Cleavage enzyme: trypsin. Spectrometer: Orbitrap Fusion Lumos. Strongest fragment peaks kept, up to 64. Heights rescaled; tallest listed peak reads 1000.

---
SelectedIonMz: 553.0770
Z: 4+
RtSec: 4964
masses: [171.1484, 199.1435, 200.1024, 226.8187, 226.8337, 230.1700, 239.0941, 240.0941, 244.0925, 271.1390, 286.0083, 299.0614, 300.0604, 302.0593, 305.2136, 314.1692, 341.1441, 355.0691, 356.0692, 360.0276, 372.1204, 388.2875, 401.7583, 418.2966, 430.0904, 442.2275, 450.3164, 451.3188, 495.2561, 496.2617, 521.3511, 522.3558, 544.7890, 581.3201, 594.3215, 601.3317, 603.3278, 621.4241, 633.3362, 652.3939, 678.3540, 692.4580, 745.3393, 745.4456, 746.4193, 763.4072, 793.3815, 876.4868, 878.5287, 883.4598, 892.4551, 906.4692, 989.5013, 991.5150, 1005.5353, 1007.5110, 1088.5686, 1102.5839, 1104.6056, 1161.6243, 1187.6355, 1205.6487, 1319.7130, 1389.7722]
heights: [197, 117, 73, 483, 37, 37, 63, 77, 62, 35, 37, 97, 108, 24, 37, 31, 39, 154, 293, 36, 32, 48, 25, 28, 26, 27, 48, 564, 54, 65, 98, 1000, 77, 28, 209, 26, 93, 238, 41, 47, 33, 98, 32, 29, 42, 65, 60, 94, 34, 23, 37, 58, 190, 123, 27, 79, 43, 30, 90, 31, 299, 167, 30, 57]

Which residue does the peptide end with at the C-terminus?
K = lysine.

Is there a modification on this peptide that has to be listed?
Affirmative: a TMTpro tag on K18.

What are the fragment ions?
451.3188 → y_1
522.3558 → y_2
621.4241 → y_3
692.4580 → y_4
199.1435 → b_2
314.1692 → b_3
442.2275 → b_4
763.4072 → b_7
876.4868 → b_8
991.5150 → b_9
496.2617 → b_9++
1104.6056 → b_10
1205.6487 → b_11
603.3278 → b_11++
1389.7722 → b_13
1187.6355 → b_11-H2O
594.3215 → b_11-H2O++
171.1484 → a_2
200.1024 → int AQ
244.0925 → int DQ
271.1390 → int AQA
305.2136 → intact tag

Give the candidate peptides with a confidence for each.
VVDQLAHIDLTLAQAVAK(tmtpro)
Certainty: 0.99
Alternatives: none found

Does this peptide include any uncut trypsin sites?
None present.

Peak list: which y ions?
y1, y2, y3 and y4.

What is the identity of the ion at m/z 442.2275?
That's b_4 at m/z 442.2275, in other words the first 4 residues (VVDQ), charge 1+.

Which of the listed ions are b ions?
b2, b3, b4, b7, b8, b9, b10, b11 and b13.